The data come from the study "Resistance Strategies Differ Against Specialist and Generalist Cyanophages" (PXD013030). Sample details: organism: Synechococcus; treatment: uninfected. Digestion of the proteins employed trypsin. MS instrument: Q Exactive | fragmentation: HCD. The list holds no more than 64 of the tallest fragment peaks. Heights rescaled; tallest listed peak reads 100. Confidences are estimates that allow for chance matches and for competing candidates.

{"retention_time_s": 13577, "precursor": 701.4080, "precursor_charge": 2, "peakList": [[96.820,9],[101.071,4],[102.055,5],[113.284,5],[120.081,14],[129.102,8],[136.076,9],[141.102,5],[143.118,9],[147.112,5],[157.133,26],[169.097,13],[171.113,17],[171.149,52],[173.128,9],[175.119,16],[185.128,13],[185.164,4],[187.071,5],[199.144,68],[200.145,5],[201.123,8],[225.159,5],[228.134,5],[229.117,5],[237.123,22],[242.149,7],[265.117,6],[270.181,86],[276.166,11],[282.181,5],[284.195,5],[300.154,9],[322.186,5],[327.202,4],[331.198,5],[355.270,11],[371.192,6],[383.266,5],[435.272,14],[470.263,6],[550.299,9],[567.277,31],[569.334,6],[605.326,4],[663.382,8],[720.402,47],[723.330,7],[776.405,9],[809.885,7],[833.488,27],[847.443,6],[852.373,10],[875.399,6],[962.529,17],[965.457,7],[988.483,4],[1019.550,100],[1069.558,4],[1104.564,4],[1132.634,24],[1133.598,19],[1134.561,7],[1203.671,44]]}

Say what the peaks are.
175.119 is y(1), 322.186 is y(2), 435.272 is y(3), 550.299 is y(4), 663.382 is y(5), 720.402 is y(6), 833.488 is y(7), 962.529 is y(8), 1019.550 is y(9), 1132.634 is y(10), 1203.671 is y(11), 199.144 is b(2), 270.181 is b(3), 383.266 is b(4), 569.334 is b(6), 171.149 is a(2), 355.270 is a(4), 143.118 is int(VA-CO), 157.133 is int(AI-CO), 171.113 is int(VA), 185.128 is int(AI), 187.071 is int(GE), 201.123 is int(LD-CO), 229.117 is int(LD), 242.149 is int(AIG), 284.195 is int(VAI), 300.154 is int(IGE), 371.192 is int(AIGE), 102.055 is E immonium, 120.081 is F immonium, 200.145 is b(2) M+1

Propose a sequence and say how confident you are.
VVAIGELGLDLFR [0.99]

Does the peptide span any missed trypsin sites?
Missed cleavages: none.

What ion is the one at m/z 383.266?
m/z 383.266 is b(4): the first 4 residues (VVAI), charge 1+.